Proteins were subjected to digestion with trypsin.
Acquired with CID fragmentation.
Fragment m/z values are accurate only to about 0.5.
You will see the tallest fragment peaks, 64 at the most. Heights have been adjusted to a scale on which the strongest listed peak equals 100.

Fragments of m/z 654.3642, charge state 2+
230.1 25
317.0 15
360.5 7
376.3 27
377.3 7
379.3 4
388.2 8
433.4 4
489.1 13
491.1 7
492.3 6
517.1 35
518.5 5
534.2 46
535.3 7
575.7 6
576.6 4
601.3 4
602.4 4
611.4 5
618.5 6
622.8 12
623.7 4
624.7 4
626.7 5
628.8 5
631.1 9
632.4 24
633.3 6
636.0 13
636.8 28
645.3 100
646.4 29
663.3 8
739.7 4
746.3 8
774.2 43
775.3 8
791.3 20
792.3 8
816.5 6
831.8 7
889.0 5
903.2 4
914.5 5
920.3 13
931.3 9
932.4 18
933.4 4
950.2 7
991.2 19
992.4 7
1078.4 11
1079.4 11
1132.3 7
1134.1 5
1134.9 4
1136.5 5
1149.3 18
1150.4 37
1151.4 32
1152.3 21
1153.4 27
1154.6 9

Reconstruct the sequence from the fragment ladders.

The precursor at m/z 654.3642 with charge 2+ has a neutral mass of 1306.714 Da.

y ions: C-terminus first, starting mass water plus a proton (19.018):
y1 376.3: +357.3 = K(+229.16)
y3 534.2: +157.9 = possibly A + S, or G + T
y4 663.3: +129.1 = E
y5 791.3: +128.0 = Q
y6 920.3: +129.0 = E
y7 991.2: +70.9 = A
The whole peptide (MH+) lies 316.5 above the last y ion, matching S with the terminal +229.16

b series (read from the N-terminus; start 1.007, a proton):
b1 317.0: +316.0 = S with the terminal +229.16
b2 388.2: +71.2 = A
b3 517.1: +128.9 = E
b5 774.2: +257.1 = possibly A + W, or C(+57.02) + P, or E + Q, or R + T
b7 932.4: +158.2 = possibly A + S, or G + T
Final b -> MH+ less water: 357.3 = K(+229.16)

Result: [TMT6plex]-SAEQE[158.2 Da]K[TMT6plex], incomplete where a mass is shown.

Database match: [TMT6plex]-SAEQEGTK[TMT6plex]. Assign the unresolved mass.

Gap 158.2 -> GT (158.069)
Peptide mass: 1306.713 Da (calculated).

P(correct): 99%
Assigned peaks: 317.0 b1, 376.3 y1, 377.3 y1 13C, 388.2 b2, 489.1 a3, 517.1 b3, 534.2 y3, 535.3 y3 13C, 663.3 y4, 746.3 a5, 774.2 b5, 775.3 b5 13C, 791.3 y5, 792.3 y5 13C, 920.3 y6, 932.4 b7, 933.4 b7 13C, 991.2 y7, 992.4 y7 13C